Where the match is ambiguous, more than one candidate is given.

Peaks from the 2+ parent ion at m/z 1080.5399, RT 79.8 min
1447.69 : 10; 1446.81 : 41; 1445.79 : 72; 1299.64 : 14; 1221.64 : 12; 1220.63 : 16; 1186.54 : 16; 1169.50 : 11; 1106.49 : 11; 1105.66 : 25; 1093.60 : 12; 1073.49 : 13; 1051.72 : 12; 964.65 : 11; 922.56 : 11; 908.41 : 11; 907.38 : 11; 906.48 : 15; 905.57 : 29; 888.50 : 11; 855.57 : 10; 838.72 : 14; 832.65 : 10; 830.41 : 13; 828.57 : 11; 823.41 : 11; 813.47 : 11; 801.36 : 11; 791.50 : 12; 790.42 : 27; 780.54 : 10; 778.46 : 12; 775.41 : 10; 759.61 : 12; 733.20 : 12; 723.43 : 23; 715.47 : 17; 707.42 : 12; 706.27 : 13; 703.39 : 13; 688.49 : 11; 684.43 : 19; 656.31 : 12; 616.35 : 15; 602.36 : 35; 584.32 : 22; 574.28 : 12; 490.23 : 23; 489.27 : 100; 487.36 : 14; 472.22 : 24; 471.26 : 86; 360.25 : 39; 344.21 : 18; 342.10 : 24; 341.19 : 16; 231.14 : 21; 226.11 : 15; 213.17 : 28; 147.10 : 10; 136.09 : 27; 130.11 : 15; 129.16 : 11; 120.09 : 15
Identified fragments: 147.10 y1, 487.36 y4, 616.35 y5, 703.39 y6, 790.42 y7, 905.57 y8, 1105.66 y10, 1220.63 y11, 1445.79 y13, 723.43 y13^2, 360.25 b3, 489.27 b4, 602.36 b5, 715.47 b6, 129.16 y1-H2O, 130.11 y1-NH3, 888.50 y8-NH3, 471.26 b4-H2O, 584.32 b5-H2O, 922.56 b8-H2O, 231.14 a2, 574.28 a5, 120.09 immonium F, 490.23 b4+i, 791.50 y7+i, 906.48 y8+i, 1106.49 y10+i, 1221.64 y11+i, 1446.81 y13+i
Candidates:
#1 [Gln->pyro-Glu]-QFTELLPQDSIDSSENLIK [high]
Elemental formula: C95H150N22O35 | Monoisotopic mass: 2159.0634 Da | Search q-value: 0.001 | Species: Exaiptasia diaphana | Measured neutral mass: 2159.065 Da

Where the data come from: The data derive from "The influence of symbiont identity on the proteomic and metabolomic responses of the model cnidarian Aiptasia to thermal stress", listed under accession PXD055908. Sample origin: Exaiptasia diaphana. Sample conditions: material: host tissue fraction (symbionts removed). Protein digestion was performed with trypsin. Instrument and fragmentation method: Orbitrap Fusion Lumos, HCD. Fragments were measured at unit resolution, so match them within 0.5 m/z.